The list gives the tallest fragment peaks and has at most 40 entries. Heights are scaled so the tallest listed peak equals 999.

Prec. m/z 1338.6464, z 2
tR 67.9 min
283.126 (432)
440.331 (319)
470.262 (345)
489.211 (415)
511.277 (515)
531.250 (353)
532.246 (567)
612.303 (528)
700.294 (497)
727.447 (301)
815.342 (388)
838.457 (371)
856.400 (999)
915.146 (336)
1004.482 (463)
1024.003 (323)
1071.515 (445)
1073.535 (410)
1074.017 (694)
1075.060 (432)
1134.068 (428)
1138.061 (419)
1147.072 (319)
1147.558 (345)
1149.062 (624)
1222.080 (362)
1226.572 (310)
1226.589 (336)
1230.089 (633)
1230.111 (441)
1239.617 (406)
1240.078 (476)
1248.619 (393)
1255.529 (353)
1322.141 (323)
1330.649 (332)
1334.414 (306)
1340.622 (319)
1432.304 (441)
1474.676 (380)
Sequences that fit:
#1 ILQIDSSVSFNTSHGSFPEVFTTY (tentative)
Observed mass: 2675.278 Da
What each peak is: y5-H2O at 612.30 | b21-H2O^2 at 1138.06 | b20^2 at 1073.54 | b23-NH3^2 at 1239.62 | y4 at 531.25 | int(LQID) at 470.26 | b19^2 at 1024.00 | b21^2 at 1147.07

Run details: The sample was prepared from Homo sapiens. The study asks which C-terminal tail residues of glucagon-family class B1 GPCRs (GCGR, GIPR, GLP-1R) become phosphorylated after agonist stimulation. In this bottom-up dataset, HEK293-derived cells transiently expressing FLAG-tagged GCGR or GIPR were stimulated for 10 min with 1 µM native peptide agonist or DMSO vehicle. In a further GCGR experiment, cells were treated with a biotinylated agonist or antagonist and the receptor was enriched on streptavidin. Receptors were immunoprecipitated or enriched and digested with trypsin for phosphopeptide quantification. Sample conditions: strain: FreeStyle 293-F; material: cells; treatment: vehicle (DMSO); time: 10 min. The peptides come from proteins digested with trypsin.